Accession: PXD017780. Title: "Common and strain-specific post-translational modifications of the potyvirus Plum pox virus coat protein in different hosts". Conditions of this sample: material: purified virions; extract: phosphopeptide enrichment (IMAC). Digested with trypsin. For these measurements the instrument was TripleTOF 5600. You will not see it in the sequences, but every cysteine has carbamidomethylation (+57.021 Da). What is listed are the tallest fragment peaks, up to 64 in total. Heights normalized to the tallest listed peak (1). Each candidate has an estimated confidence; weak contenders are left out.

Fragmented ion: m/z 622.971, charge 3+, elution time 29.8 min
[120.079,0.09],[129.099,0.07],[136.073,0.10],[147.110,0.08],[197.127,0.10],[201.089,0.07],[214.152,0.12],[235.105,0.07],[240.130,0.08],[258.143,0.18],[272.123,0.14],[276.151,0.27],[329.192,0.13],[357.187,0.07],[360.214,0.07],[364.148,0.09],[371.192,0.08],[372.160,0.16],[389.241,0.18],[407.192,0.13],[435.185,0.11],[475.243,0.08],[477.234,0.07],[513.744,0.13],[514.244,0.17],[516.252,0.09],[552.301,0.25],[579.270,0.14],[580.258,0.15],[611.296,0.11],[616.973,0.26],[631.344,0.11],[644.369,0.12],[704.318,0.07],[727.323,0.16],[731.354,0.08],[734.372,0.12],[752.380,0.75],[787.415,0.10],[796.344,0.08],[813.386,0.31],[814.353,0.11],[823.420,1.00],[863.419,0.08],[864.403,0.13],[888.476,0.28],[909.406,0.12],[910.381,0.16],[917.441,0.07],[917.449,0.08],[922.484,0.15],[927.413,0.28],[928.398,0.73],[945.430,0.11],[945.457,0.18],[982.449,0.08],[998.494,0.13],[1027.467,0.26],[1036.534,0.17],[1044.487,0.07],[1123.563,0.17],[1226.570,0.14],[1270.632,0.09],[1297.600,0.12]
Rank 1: QIM(+15.99)AHFSNVAEAYIEK
Confidence: 98%
Modified residues: oxidation on M3
Theoretical neutral mass: 1865.8982 Da
Matched intensity: 74%
Bond coverage: 10 of 15
Observed mass: 1865.891 Da
Residues whose order the peaks leave open: Q1-I2, M3-H5, E11-A12, E15-K16
Fragment matches: y7 (823.420); y6 (752.380); b8-NH3 (928.398); y14++ (813.386); b8-H2O (927.413); y2 (276.151); b9-NH3 (1027.467); precursor-H2O+++ (616.973); y4 (552.301); y2-H2O (258.143); y3 (389.241); b9-NH3++ (514.244); y9 (1036.534); y10 (1123.563); b6-NH3 (727.323); b3-NH3 (372.160); b5-NH3 (580.258); y8 (922.484); b11-H2O (1226.570); internal AEA (272.123); b5-H2O (579.270); b7-H2O++ (407.192); b9-H2O++ (513.744); y6-H2O (734.372); a2 (214.152); b12-H2O (1297.600); internal AEAY (435.185); b7-NH3 (814.353); b8 (945.430); imm Y (136.073); internal EAY (364.148); imm F (120.079); y11 (1270.632); internal VAEA (371.192); y13-NH3++ (731.354); b9 (1044.487); internal AE (201.089); internal EAYI (477.234)